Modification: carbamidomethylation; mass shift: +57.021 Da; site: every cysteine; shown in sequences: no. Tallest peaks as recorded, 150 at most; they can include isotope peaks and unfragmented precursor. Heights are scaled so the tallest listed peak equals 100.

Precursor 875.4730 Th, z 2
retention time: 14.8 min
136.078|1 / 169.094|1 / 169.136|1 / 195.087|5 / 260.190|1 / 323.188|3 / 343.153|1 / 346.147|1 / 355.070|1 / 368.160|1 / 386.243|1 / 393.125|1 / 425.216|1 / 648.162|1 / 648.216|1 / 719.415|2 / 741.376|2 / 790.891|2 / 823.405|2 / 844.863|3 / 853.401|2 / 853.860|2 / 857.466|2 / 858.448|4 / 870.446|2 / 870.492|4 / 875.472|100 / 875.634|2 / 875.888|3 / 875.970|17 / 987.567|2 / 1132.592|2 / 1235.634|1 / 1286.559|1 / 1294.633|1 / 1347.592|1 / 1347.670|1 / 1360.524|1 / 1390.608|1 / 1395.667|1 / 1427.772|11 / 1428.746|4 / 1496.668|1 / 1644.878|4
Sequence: HGKPVVFDPVAAGASAAR (prob. 0.60)
Peaks accounted for: 1427.77 y15 | 195.09 b2 | 870.49 y10 | 323.19 b3 | 1132.59 y12

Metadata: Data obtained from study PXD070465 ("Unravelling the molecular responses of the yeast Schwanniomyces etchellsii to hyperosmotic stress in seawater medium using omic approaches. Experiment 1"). Recorded for this sample: organism: Schwanniomyces etchellsii; strain: CECT 11406; material: yeast cells. Digestion protease: trypsin. For these measurements the instrument was TripleTOF 6600+.